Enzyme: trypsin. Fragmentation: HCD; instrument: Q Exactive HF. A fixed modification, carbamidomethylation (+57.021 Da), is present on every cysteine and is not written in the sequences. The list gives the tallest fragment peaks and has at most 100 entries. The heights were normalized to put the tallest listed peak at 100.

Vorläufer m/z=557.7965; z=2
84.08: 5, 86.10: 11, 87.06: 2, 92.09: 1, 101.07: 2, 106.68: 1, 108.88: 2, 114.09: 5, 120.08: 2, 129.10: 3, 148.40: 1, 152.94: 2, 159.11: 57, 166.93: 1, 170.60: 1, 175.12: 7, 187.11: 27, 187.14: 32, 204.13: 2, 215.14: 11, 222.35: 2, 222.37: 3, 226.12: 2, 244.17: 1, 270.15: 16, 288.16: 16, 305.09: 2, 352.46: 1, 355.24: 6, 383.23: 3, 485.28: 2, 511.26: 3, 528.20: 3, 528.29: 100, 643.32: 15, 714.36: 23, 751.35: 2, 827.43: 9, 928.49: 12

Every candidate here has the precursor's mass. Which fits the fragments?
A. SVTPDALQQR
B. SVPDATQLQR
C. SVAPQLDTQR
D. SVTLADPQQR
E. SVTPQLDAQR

Answer: D
For the b and y ions, the match counts are 5 for A, 3 for B, 3 for C, 8 for D and 5 for E.

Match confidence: 99%
Labelled peaks: immonium L/I at 86.10; immonium Q at 101.07; a2 at 159.11; y1 at 175.12; b2 at 187.11; internal-TL-CO at 187.14; internal-TL at 215.14; internal-PQ at 226.12; b3-H2O at 270.15; b3 at 288.16; b4-H2O at 383.23; y4-NH3 at 511.26; y4 at 528.29; y5 at 643.32; y6 at 714.36; y7 at 827.43; y8 at 928.49